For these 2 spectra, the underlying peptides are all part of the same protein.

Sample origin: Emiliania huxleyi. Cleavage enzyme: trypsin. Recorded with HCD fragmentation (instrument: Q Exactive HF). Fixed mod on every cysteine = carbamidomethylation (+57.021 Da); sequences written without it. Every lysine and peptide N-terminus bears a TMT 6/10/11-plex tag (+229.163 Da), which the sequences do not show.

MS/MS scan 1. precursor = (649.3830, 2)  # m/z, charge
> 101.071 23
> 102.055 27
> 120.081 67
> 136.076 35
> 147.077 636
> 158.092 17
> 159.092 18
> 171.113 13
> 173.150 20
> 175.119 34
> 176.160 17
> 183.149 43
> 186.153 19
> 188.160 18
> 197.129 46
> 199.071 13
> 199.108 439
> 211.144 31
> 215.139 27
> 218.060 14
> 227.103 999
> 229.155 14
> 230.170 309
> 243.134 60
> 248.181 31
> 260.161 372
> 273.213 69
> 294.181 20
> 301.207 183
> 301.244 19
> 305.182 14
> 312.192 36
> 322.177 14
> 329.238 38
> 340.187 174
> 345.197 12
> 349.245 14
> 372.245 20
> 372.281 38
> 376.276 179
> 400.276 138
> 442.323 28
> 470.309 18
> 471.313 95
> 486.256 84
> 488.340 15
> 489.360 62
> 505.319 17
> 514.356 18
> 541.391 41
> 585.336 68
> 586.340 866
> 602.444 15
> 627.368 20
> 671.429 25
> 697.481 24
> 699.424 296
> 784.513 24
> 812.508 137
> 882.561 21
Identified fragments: 227.10 [int. PE] | 586.34 [b_4] | 147.08 [y_1] | 199.11 [int. PE-CO] | 260.16 [y_2] | 230.17 [cleaved tag] | 699.42 [b_5] | 301.21 [b_1] | 340.19 [int. LPE] | 400.28 [b_2] | 812.51 [b_6] | 471.31 [b_3] | 486.26 [y_4] | 273.21 [a_1] | 243.13 [y_2-NH3] | 183.15 [int. LP-CO] | 372.28 [a_2] | 211.14 [int. LP] | 102.06 [immonium E] | 671.43 [a_5] | 784.51 [a_6] | 101.07 [immonium Q] | 322.18 [int. LPE-H2O] | 171.11 [int. VA]
Proposed sequence: AVADLLPEIQ
Match confidence: firm
Alternative assignments: none found

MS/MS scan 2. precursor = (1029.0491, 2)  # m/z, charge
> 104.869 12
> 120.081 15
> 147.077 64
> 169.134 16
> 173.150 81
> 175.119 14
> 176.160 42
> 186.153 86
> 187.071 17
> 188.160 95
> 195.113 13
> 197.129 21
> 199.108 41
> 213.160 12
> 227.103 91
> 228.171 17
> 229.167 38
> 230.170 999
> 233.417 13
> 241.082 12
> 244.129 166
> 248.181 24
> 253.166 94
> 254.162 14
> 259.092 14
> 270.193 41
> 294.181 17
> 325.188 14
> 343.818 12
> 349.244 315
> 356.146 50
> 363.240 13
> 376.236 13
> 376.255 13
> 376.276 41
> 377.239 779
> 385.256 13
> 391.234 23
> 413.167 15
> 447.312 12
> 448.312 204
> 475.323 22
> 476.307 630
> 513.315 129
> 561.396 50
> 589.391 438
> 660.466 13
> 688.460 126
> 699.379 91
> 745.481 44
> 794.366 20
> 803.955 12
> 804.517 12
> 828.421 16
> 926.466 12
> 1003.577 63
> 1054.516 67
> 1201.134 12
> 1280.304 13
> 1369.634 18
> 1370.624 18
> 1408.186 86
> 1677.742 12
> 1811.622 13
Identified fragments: 230.17 [cleaved tag] | 377.24 [b_1] | 476.31 [b_2] | 589.39 [b_3] | 349.24 [a_1] | 448.31 [a_2] | 244.13 [y_2] | 513.32 [y_4] | 688.46 [b_4] | 227.10 [y_2-NH3] | 699.38 [y_6] | 1054.52 [y_9] | 147.08 [y_1] | 1003.58 [b_8] | 356.15 [int. PEE] | 561.40 [a_3] | 745.48 [b_5] | 270.19 [int. LR] | 1369.63 [y_13] | 187.07 [int. EG] | 828.42 [y_7] | 413.17 [int. PEEG] | 120.08 [immonium F] | 254.16 [int. RP] | 259.09 [int. EE] | 660.47 [a_4] | 241.08 [int. EE-H2O] | 213.16 [int. VL]
Proposed sequence: FVLVGSGNPEEGELRPQ
Match confidence: firm
Alternative assignments: none found

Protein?
Mg-protoporphyrin IX chelatase (chlI, Q4G388).

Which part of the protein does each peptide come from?
AVADLLPEIQ (58-67), FVLVGSGNPEEGELRPQ (189-205).

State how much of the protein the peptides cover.
That is 27 of 351 residues, so 8%.